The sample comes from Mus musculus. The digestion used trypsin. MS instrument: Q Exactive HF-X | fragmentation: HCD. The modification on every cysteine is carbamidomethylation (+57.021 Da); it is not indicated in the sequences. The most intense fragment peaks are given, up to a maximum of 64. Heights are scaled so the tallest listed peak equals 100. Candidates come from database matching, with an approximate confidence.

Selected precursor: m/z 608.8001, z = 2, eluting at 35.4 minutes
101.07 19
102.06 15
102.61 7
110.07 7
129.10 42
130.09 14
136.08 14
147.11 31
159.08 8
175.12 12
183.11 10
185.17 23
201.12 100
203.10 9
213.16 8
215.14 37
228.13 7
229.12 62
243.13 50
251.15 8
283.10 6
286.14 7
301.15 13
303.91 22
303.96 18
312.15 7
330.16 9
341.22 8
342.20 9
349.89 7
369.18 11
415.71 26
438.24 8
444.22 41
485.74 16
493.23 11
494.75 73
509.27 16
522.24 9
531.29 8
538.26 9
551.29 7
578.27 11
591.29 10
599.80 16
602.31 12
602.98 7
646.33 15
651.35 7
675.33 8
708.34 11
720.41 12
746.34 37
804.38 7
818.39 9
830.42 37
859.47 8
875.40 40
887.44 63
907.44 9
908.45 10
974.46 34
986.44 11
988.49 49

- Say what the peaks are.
  y1 +K at 147.11, y4 +GAY at 438.24, y5 +A at 509.27, y6 +H at 646.33, y8 +PS at 830.42, y8++ at 415.71, y9 +G at 887.44, y9++ at 444.22, y10 +T at 988.49, y10++ at 494.75, y11++ +L at 551.29, b2 +DL at 229.12, b3 +T at 330.16, b7 at 708.34, b10 +AGA at 907.44, y1-H2O at 129.10, y1-NH3 at 130.09, y10-H2O++ at 485.74, b3-H2O at 312.15, b4-H2O at 369.18, b9-H2O at 818.39, a2 at 201.12, precursor-H2O++ at 599.80, internal-TG at 159.08, internal-LT at 215.14, imm. H at 110.07, imm. Y at 136.08, b10 13C at 908.45

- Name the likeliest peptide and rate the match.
  DLTGPSHAGAYK
Confidence: near certain

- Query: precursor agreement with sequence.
  Theory gives m/z 608.8015; the error is then -2.3 ppm.

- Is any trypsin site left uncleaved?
  Zero.